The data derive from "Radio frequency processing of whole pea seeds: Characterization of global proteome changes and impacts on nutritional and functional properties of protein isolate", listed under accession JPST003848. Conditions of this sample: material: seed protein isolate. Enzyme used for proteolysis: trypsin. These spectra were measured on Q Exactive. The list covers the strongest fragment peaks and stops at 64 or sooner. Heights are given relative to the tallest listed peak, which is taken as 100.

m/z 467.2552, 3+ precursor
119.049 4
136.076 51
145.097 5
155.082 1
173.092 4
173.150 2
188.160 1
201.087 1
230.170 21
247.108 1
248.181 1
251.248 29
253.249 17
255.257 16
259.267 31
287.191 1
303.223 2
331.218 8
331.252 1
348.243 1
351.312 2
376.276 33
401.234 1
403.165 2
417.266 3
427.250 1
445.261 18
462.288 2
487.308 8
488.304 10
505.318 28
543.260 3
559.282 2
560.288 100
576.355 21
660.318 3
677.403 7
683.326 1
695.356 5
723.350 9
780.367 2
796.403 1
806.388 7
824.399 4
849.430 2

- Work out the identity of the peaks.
  376.276 y1 +K[+229.1629]
505.318 y2 +E
576.355 y3 +A
677.403 y4 +T
331.218 b1 +[+229.1629]-T
445.261 b2 +N
560.288 b3 +D
723.350 b4 +Y
824.399 b5 +T
487.308 y2-H2O
427.250 b2-H2O
543.260 b3-NH3
806.388 b5-H2O
303.223 a1
417.266 a2
695.356 a4
796.403 a5
145.097 internal TA-CO
155.082 internal TA-H2O
173.092 internal TA
201.087 internal AE
136.076 imm Y
230.170 cleaved tag

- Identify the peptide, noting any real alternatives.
  [+229.1629]-TNDYTAEK[+229.1629]
ID confidence: 99%
Could also be: nothing close

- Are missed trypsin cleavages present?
  No missed sites.